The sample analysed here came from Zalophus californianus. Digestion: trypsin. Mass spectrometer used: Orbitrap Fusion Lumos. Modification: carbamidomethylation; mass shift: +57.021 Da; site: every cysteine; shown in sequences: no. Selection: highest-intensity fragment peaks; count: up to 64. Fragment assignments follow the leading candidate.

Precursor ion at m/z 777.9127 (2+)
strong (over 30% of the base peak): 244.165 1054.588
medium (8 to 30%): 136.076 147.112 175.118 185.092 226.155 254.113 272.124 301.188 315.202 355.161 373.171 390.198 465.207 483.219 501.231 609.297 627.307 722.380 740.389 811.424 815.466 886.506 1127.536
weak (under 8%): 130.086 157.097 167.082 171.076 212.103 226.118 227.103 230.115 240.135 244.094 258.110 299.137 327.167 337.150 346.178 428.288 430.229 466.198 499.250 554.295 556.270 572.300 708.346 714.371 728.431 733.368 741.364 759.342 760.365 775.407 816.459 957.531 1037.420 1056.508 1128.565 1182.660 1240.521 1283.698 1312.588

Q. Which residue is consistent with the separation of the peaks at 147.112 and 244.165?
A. For a gap of 97.053, the match is proline (P), with residue mass 97.053.

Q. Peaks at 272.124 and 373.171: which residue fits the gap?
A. Difference 101.047, in line with threonine (T) (residue mass 101.048).

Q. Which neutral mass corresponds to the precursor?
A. Applying (m/z − 1.00728) × 2 yields 1553.811 Da.

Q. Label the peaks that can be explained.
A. 147.112 y1+; 244.165 y2+; 315.202 y3+; 428.288 y4+; 728.431 y8+; 815.466 y9+; 886.506 y10+; 957.531 y11+; 1054.588 y12+; 1182.660 y13+; 1283.698 y14+; 185.092 b2+; 272.124 b3+; 373.171 b4+; 501.231 b5+; 1056.508 b12+; 1127.536 b13+; 130.086 y1-NH3+; 226.155 y2-H2O+; 167.082 b2-H2O+; 254.113 b3-H2O+; 355.161 b4-H2O+; 483.219 b5-H2O+; 157.097 a2+; 212.103 internal TQ-H2O; 226.118 internal QP; 230.115 internal TQ; 240.135 internal PAA; 327.167 internal TQP; 499.250 internal PAASTA

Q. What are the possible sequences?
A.
#1 PSSTQPAASTAGALAPK (confidence 0.99)

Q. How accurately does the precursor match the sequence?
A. Since the calculated m/z is 777.9097, the error works out to +3.8 ppm.